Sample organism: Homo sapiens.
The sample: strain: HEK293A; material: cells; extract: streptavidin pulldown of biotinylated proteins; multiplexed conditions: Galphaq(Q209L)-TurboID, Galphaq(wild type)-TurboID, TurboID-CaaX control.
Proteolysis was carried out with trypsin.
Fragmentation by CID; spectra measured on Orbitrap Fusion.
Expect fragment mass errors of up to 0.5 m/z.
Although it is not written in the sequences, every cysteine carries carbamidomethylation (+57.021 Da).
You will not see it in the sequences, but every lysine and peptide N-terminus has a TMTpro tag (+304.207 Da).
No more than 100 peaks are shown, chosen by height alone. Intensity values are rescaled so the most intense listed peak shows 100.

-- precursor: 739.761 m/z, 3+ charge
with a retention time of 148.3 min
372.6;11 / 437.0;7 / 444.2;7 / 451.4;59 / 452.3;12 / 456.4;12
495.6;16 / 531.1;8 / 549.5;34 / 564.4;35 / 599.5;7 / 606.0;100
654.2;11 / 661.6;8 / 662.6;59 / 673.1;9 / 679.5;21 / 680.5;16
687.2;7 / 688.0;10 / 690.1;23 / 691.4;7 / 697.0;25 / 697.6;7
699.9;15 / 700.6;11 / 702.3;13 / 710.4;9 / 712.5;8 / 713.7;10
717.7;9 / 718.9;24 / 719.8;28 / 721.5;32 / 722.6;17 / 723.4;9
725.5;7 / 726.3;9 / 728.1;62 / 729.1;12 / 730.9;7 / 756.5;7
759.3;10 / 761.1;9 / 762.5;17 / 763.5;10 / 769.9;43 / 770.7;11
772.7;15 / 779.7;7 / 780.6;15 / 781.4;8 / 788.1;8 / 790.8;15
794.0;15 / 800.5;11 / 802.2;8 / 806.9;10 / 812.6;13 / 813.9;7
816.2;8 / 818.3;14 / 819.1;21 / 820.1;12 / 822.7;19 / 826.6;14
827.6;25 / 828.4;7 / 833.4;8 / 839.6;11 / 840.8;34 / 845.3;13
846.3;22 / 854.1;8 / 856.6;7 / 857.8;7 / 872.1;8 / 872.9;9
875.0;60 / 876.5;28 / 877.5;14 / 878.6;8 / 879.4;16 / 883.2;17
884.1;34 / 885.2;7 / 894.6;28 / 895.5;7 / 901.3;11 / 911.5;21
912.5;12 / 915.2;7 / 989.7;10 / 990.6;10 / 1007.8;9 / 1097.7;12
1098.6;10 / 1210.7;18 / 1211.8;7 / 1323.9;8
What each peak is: 451.4 = y1 +K, 564.4 = y2 +L, 679.5 = y3 +D, 780.6 = y4 +T, 894.6 = y5 +N, 654.2 = y8^2 +WIL, 911.5 = b5, 549.5 = b6^2 +W, 1210.7 = b7 +I, 606.0 = b7^2, 1323.9 = b8 +L, 662.6 = b8^2, 769.9 = b10^2 +NT, 884.1 = b12^2 +DL, 762.5 = y4-H2O, 761.1 = b10-H2O^2, 875.0 = b12-H2O^2, 827.6 = b11^2 or y11^2, 452.3 = y1 M+1, 781.4 = y4 M+1, 895.5 = y5 M+1, 912.5 = b5 M+1, 1211.8 = b7 M+1
Suggested sequence: VCTFVWILNTDLK 99%
Explained intensity: 40%
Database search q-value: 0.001
Protein's organism: Homo sapiens
Stretches of unproven order: V1-V5